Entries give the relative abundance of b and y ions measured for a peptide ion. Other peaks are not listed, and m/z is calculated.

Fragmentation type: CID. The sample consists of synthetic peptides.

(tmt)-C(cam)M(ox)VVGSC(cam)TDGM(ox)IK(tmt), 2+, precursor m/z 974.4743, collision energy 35
(376.276 0.38) y1+
(390.201 0.08) b1+
(489.360 0.15) y2+
(636.305 0.23) b3+
(693.417 0.77) y4+
(735.373 0.31) b4+
(792.395 0.08) b5+
(879.427 0.08) b6+
(909.491 0.31) y6+
(1069.522 0.08) y7+
(1156.554 0.08) y8+
(1213.575 0.38) y9+
(1255.532 1.00) b9+
(1312.553 0.23) b10+
(1572.673 0.08) b12+

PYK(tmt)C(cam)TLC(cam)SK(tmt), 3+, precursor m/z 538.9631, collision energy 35
(232.158 0.01) y2++
(261.123 0.06) b2+
(309.694 0.15) b3++
(312.173 0.07) y3++
(368.715 0.04) y4++
(376.276 0.43) y1+
(389.710 0.26) b4++
(419.239 0.05) y5++
(440.233 0.25) b5++
(463.308 0.45) y2+
(496.775 0.65) b6++
(499.254 0.19) y6++
(576.791 0.17) b7++
(618.381 0.34) b3+
(620.307 0.11) b8++
(623.338 1.00) y3+
(677.883 0.38) y7++
(736.422 0.31) y4+
(759.415 0.11) y8++
(778.412 0.08) b4+
(837.470 0.06) y5+
(879.460 0.03) b5+
(992.544 0.03) b6+
(997.501 0.01) y6+

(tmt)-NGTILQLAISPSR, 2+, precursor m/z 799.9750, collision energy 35
(262.151 0.01) y2+
(344.213 0.33) b1+
(359.204 0.26) y3+
(372.224 0.02) y7++
(401.235 0.26) b2+
(446.236 0.54) y4+
(502.282 0.67) b3+
(559.320 0.29) y5+
(615.366 0.84) b4+
(628.372 0.05) y12++
(630.357 0.56) y6+
(728.450 0.52) b5+
(743.441 0.65) y7+
(856.509 0.93) b6+
(871.500 0.61) y8+
(969.593 0.54) b7+
(984.584 1.00) y9+
(1040.630 0.99) b8+
(1097.668 0.69) y10+
(1153.714 0.92) b9+
(1198.715 0.29) y11+
(1240.746 0.63) b10+
(1255.737 0.82) y12+
(1424.831 0.31) b12+

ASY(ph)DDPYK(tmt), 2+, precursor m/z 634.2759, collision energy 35
(376.276 1.00) y1+
(402.106 0.10) b3+
(433.727 0.03) y5++
(517.133 0.27) b4+
(539.339 0.31) y2+
(555.241 0.10) y6++
(598.757 0.22) y7++
(636.392 0.01) y3+
(729.213 0.01) b6+
(751.419 0.30) y4+
(866.446 0.16) y5+
(892.276 0.42) b7+
(1109.475 0.19) y6+

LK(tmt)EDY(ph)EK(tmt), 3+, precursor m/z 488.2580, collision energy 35
(236.178 0.03) b2++
(300.700 0.03) b3++
(358.213 0.30) b4++
(374.678 0.12) y3++
(376.276 0.99) y1+
(432.191 0.85) y4++
(471.349 1.00) b2+
(479.728 0.58) b5++
(496.712 0.04) y5++
(505.318 0.72) y2+
(544.249 0.19) b6++
(600.392 0.55) b3+
(675.341 0.14) y6++
(715.419 0.12) b4+
(748.348 0.23) y3+
(863.375 0.04) y4+

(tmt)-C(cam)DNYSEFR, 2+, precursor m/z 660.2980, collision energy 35
(322.187 0.79) y2+
(390.201 0.09) b1+
(408.188 0.03) y6++
(451.230 0.01) y3+
(505.228 0.65) b2+
(538.262 0.04) y4+
(619.271 0.13) b3+
(701.325 0.05) y5+
(782.334 0.18) b4+
(815.368 0.63) y6+
(869.366 0.17) b5+
(930.395 0.10) y7+
(998.409 1.00) b6+
(1145.477 0.14) b7+

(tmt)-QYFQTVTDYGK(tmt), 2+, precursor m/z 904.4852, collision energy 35
(358.229 0.19) b1+
(376.276 0.45) y1+
(433.297 0.15) y2+
(521.292 0.25) b2+
(596.361 1.00) y3+
(644.343 0.02) y9++
(668.361 0.21) b3+
(711.387 0.18) y4+
(725.874 0.02) y10++
(796.419 0.35) b4+
(812.435 0.43) y5+
(897.467 0.03) b5+
(911.504 0.07) y6+
(996.535 0.23) b6+
(1012.551 0.29) y7+
(1097.583 0.10) b7+
(1140.610 0.13) y8+
(1212.610 0.67) b8+
(1287.678 0.19) y9+
(1375.673 0.07) b9+
(1432.695 0.10) b10+
(1450.742 0.22) y10+

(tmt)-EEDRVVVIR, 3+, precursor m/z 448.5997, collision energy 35
(175.119 0.11) y1+
(288.203 0.03) y2+
(359.213 0.07) b1+
(371.258 0.63) y6++
(380.195 0.16) b4++
(387.271 0.07) y3+
(428.772 1.00) y7++
(479.264 0.07) b6++
(486.340 0.11) y4+
(488.255 0.36) b2+
(493.293 0.07) y8++
(528.798 0.25) b7++
(585.408 0.39) y5+
(603.282 0.23) b3+
(1056.589 0.01) b7+

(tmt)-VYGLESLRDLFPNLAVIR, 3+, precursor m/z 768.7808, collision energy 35
(229.658 0.01) y4++
(288.203 0.04) y2+
(329.239 0.19) b1+
(387.271 0.04) y3+
(391.748 0.04) y7++
(458.309 0.04) y4+
(465.282 0.03) y8++
(492.302 0.10) b2+
(549.323 0.11) b3+
(571.393 0.05) y5+
(574.337 0.15) b8++
(631.851 0.82) b9++
(657.388 0.04) y11++
(662.407 0.27) b4+
(685.436 0.05) y6+
(688.393 0.25) b10++
(713.930 0.09) y12++
(757.446 0.76) y13++
(761.927 0.28) b11++
(782.488 0.62) y7+
(791.450 0.63) b5+
(810.453 0.01) b12++
(821.967 0.05) y14++
(867.475 0.62) b13++
(878.482 0.19) b6+
(907.020 0.25) y16++
(924.017 0.33) b14++
(929.557 0.28) y8+
(959.535 1.00) b15++
(988.552 0.95) y17++
(991.566 0.08) b7+
(1009.070 0.90) b16++
(1042.641 0.34) y9+
(1065.612 0.43) b17++
(1157.668 0.27) y10+
(1262.694 0.03) b9+
(1375.778 0.03) b10+
(1522.847 0.06) b11+

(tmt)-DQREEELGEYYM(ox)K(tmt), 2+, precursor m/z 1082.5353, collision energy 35
(345.197 0.06) b1+
(376.276 0.06) y1+
(473.256 0.01) b2+
(523.311 0.03) y2+
(629.357 0.03) b3+
(686.374 0.02) y3+
(739.852 0.03) b10++
(758.399 0.06) b4+
(768.360 0.02) y10++
(821.383 0.03) b11++
(846.411 0.03) y11++
(849.438 0.08) y4+
(887.442 0.10) b5+
(894.901 0.01) b12++
(910.440 1.00) y12++
(978.480 0.01) y5+
(1016.485 0.16) b6+
(1035.502 0.06) y6+
(1129.569 0.07) b7+
(1148.586 0.08) y7+
(1186.590 0.02) b8+
(1277.629 0.04) y8+
(1315.633 0.19) b9+
(1406.671 0.03) y9+
(1478.696 0.03) b10+
(1535.714 0.05) y10+
(1641.759 0.03) b11+
(1788.795 0.01) b12+
(1819.873 0.02) y12+